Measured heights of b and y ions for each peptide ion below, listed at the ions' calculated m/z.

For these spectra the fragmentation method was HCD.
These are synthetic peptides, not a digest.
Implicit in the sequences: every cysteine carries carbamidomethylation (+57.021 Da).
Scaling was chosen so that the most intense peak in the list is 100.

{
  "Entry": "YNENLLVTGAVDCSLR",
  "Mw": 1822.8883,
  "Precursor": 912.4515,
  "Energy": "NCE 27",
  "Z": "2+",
  "peaks": [[175.119,4,"y1"],[278.114,15,"b2"],[288.203,1,"y2"],[375.235,2,"y3"],[407.156,8,"b3"],[521.199,11,"b4"],[535.266,14,"y4"],[539.271,1,"y10++"],[634.283,24,"b5"],[650.293,15,"y5"],[747.367,12,"b6"],[749.361,12,"y6"],[773.898,1,"y14++"],[820.398,8,"y7"],[846.436,7,"b7"],[877.420,49,"y8"],[947.483,3,"b8"],[978.467,100,"y9"],[1075.542,1,"b10"],[1077.536,75,"y10"],[1174.610,1,"b11"],[1190.620,51,"y11"],[1303.704,9,"y12"],[1417.747,6,"y13"],[1546.789,3,"y14"]]
}

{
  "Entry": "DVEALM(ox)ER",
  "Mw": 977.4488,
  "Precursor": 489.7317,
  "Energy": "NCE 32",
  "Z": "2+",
  "peaks": [[175.119,17,"y1"],[215.103,77,"b2"],[282.644,13,"y4++"],[304.162,21,"y2"],[318.163,2,"y5++"],[344.145,23,"b3"],[382.684,1,"y6++"],[415.182,7,"b4"],[432.218,1,"y7++"],[451.197,38,"y3"],[528.266,1,"b5"],[564.281,41,"y4"],[635.318,69,"y5"],[764.361,100,"y6"]]
}

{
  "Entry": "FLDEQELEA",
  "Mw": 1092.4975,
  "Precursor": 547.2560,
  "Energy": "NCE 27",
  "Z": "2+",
  "peaks": [[219.098,20,"y2"],[261.160,8,"b2"],[376.187,10,"b3"],[505.229,16,"b4"],[633.288,20,"b5"],[762.330,100,"b6"],[875.415,31,"b7"],[1004.457,8,"b8"]]
}

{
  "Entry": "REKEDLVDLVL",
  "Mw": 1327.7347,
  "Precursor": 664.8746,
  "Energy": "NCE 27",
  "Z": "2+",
  "peaks": [[132.102,7,"y1"],[231.170,17,"y2"],[386.203,4,"b6++"],[435.738,13,"b7++"],[493.251,49,"b8++"],[543.289,21,"b4"],[549.793,100,"b9++"],[599.327,76,"b10++"],[658.315,6,"b5"],[771.400,13,"b6"],[870.468,14,"b7"],[985.495,17,"b8"],[1098.579,36,"b9"]]
}

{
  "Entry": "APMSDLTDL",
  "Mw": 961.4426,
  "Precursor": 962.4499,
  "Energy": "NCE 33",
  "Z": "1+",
  "peaks": [[169.097,59,"b2"],[247.129,7,"y2"],[300.138,24,"b3"],[348.177,13,"y3"],[387.170,22,"b4"],[502.197,100,"b5"],[615.281,31,"b6"],[716.328,11,"b7"],[831.355,19,"b8"],[891.413,14,"y8"]]
}

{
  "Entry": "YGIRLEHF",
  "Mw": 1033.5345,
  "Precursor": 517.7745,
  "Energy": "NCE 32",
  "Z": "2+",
  "peaks": [[166.086,19,"y1"],[221.092,5,"b2"],[303.145,28,"y2"],[334.176,1,"b3"],[366.706,3,"b6++"],[407.732,2,"y6++"],[432.188,3,"y3"],[435.235,65,"b7++"],[436.243,10,"y7++"],[490.277,10,"b4"],[545.272,3,"y4"],[603.361,7,"b5"],[701.373,5,"y5"],[732.404,100,"b6"],[814.457,4,"y6"],[869.463,25,"b7"],[871.478,18,"y7"]]
}

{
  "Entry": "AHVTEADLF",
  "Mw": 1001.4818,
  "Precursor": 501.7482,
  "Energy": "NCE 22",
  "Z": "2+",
  "peaks": [[166.086,85,"y1"],[209.103,2,"b2"],[279.170,13,"y2"],[305.153,1,"b6++"],[308.172,5,"b3"],[362.667,8,"b7++"],[394.197,1,"y3"],[409.219,2,"b4"],[419.209,6,"b8++"],[465.234,1,"y4"],[538.262,7,"b5"],[609.299,8,"b6"],[724.326,100,"b7"],[794.393,1,"y7"],[837.410,88,"b8"]]
}